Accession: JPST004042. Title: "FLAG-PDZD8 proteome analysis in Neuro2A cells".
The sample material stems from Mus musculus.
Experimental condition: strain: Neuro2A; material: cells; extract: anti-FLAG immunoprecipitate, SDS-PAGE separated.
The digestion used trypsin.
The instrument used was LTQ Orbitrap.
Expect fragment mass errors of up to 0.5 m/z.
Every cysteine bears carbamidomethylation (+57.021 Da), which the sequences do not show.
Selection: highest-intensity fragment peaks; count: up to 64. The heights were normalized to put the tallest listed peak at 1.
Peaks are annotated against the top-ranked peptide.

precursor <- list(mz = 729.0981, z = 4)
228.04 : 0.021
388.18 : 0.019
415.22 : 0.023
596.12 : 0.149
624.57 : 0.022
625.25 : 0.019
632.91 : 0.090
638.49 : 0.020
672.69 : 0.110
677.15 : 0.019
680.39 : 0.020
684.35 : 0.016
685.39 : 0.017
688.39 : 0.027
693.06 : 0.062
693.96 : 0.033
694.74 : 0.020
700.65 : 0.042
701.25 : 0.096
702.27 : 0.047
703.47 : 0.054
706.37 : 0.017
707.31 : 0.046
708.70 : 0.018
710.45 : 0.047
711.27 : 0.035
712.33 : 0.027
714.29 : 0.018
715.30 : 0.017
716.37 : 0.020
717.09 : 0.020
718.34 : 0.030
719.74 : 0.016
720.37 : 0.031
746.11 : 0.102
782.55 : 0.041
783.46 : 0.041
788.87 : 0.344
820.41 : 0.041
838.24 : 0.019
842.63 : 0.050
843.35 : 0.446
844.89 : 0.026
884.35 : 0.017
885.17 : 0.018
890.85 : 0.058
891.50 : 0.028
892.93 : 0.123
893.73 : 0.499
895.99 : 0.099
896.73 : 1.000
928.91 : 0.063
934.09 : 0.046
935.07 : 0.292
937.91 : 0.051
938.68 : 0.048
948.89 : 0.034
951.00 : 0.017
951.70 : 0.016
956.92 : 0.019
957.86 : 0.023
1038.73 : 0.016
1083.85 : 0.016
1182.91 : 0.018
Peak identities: 688.39 [y6]; 624.57 [y10++]; 892.93 [y15++]; 596.12 [y15+++]; 788.87 [y20+++]; 228.04 [b2 +IN]; 680.39 [b5 +CYE]; 820.41 [b7-H2O]
Putative peptide: INCYEASYQPLDPDKCDRDLSLIK - 99%
Mods: only the fixed ones
Elemental formula: C125H197N33O43S2
Error: -1.8 ppm
Share of listed intensity explained: 15%
Bonds covered: 6 of 23
Source protein: 6-phosphofructo-2-kinase/fructose-2, 6-biphosphatase 3 splice variant 2 (Pfkfb3, A7UAK5)
Order taken from the database: I1-N2, C3-Y4, A6-Q9, P10-D14, K15-R18, D19-K24